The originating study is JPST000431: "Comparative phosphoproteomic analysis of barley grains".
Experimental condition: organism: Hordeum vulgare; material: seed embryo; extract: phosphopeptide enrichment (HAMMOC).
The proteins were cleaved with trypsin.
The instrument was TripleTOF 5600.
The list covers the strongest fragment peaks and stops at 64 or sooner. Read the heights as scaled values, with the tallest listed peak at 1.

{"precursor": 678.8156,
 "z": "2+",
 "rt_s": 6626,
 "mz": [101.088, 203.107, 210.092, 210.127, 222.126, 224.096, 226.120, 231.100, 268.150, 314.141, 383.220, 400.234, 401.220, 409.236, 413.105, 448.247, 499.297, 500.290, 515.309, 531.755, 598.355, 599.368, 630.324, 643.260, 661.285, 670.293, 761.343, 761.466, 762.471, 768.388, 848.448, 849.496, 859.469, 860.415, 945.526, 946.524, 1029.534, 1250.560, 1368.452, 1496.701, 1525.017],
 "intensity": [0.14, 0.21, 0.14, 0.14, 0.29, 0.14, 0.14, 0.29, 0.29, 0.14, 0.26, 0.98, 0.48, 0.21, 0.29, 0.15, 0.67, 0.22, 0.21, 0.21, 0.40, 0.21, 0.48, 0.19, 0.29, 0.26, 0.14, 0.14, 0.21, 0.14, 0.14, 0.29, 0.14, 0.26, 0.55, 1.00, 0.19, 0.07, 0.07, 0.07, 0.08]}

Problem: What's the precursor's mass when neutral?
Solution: 1355.617 Da = 2 × (m/z − 1.00728).

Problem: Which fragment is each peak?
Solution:
ion	m/z
y3	400.234
y4	499.297
y5	598.355
y7	848.448
y8	945.526
b2	231.100
b6-98	661.285
prec-17^2	670.293

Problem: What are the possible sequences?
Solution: TET[Phospho]PSYVVPQR
Reliability: highly likely, 95%

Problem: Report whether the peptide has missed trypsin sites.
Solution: Count: 0.

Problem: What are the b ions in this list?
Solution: b2.